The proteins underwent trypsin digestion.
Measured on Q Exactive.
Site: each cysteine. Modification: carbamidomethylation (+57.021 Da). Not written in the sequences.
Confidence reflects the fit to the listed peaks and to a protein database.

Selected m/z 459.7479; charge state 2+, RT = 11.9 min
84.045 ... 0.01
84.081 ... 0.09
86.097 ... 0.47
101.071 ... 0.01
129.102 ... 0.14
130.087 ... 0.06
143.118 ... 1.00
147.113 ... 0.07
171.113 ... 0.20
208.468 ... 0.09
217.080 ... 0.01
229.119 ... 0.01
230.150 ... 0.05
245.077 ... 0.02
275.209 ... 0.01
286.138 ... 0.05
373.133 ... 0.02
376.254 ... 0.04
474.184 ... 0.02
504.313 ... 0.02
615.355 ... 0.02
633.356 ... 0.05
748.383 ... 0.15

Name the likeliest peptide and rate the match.
GLDEQTKK
Probability correct: 99%

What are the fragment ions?
immonium E-H2O 84.05 | immonium K-NH3 84.08 | immonium L/I 86.10 | immonium Q 101.07 | y1-H2O 129.10 | y1-NH3 130.09 | a2 143.12 | y1 147.11 | b2 171.11 | internal DE-CO 217.08 | internal LD 229.12 | internal TK 230.15 | internal DE 245.08 | y2 275.21 | b3 286.14 | internal DEQ 373.13 | y3 376.25 | internal DEQT 474.18 | y4 504.31 | y5 633.36 | y6 748.38